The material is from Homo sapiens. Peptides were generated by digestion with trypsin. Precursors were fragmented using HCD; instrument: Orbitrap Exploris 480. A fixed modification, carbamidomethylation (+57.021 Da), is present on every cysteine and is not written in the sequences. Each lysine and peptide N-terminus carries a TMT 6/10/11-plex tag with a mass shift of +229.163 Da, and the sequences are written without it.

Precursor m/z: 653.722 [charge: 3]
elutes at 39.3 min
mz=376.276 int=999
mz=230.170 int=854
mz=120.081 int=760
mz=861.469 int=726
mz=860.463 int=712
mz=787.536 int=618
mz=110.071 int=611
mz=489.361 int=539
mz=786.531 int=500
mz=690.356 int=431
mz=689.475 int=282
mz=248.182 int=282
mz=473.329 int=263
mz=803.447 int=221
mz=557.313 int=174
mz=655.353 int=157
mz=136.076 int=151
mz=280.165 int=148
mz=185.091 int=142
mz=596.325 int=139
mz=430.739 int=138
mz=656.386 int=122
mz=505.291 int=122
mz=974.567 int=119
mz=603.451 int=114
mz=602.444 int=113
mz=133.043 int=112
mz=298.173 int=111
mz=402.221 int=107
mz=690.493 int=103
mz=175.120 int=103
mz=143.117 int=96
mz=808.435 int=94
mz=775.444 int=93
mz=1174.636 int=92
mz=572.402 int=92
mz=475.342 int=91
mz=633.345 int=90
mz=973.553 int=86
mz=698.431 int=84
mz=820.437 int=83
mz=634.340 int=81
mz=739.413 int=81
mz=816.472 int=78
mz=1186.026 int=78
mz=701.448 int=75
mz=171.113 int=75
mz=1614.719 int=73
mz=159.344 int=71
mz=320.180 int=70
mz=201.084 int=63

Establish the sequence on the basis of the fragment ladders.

The neutral mass is 1958.144 Da for the 3+ precursor at m/z 653.722.

y ions, from the C-terminus, starting at water plus a proton (19.018):
y1 376.276: +357.258 = K(+229.16)
y2 489.361: +113.085 = L/I
y3 602.444: +113.083 = L/I
y4 689.475: +87.031 = S
y5 786.531: +97.056 = P
End of the y ladder to MH+: 1172.62 = residues not identified by this step

b ladder, read from the N-terminal end, beginning with a proton (1.007):
b? 633.345: +632.338 = residues not identified by this step
b? 690.356: +57.011 = G
b? 803.447: +113.091 = L/I
b? 860.463: +57.016 = G
b? 973.553: +113.090 = L/I

Given the precursor mass, the b ion at 973.553 and the y ion at 786.531 break bonds that are 200.07 apart: possibly A + E

That gives [632.338]GLGL[200.07]PSLLK; these steps do not settle the rest. Mass does not tell L from I, so L stands for either.

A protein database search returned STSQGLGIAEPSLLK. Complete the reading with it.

- [+229.1629]-STSQ: calculated 632.333, observed 632.338
- AE: calculated 200.080, observed 200.07
Total: 1958.145 Da calculated, 1958.144 Da from the precursor.

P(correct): 99%
Identified fragments:
mz,ion
230.170,cleaved tag
376.276,y1
489.361,y2
602.444,y3
633.345,b4
689.475,y4
690.356,b5
786.531,y5
803.447,b6
860.463,b7
861.469,b7 iso1
973.553,b8